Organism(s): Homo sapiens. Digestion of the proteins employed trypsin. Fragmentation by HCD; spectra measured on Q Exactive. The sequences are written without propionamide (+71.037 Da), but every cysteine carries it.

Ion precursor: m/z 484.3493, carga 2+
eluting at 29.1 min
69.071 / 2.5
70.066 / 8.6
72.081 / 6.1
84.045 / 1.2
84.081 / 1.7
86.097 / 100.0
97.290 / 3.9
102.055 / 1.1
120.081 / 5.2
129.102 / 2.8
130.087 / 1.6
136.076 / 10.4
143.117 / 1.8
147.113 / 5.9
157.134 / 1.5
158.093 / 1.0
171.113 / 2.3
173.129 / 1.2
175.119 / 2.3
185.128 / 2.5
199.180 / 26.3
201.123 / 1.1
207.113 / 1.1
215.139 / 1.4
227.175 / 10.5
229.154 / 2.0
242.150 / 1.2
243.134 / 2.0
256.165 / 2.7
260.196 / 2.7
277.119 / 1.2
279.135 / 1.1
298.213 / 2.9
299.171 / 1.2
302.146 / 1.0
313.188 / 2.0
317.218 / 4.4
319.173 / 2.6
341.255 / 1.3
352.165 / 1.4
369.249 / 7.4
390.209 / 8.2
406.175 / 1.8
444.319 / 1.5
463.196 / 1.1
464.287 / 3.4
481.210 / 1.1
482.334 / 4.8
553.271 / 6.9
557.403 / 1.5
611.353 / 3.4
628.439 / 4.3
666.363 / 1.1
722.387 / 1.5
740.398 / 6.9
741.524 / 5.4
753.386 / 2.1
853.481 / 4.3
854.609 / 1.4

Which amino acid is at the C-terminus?
Residue: lysine (K).

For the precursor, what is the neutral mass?
Computed: 966.684 Da. Method: (m/z − 1.00728) × 2.

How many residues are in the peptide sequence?
It contains 9 residues.

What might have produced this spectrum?
ILIAIALIK
Confidence: confident

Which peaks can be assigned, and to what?
147.113 [y1], 260.196 [y2], 444.319 [y4], 557.403 [y5], 628.439 [y6], 741.524 [y7], 854.609 [y8], 227.175 [b2], 129.102 [y1-H2O], 130.087 [y1-NH3], 199.180 [a2], 157.134 [int IA-CO], 185.128 [int IA], 256.165 [int AIA], 298.213 [int LIA], 369.249 [int IAIA], 84.081 [Imm-K-NH3], 86.097 [Imm-L/I]
Probable co-eluting peptide: ILEFFGLK/2 at m/z 483.79, with 317.218 [y3], 464.287 [y4], 611.353 [y5], 740.398 [y6], 853.481 [y7]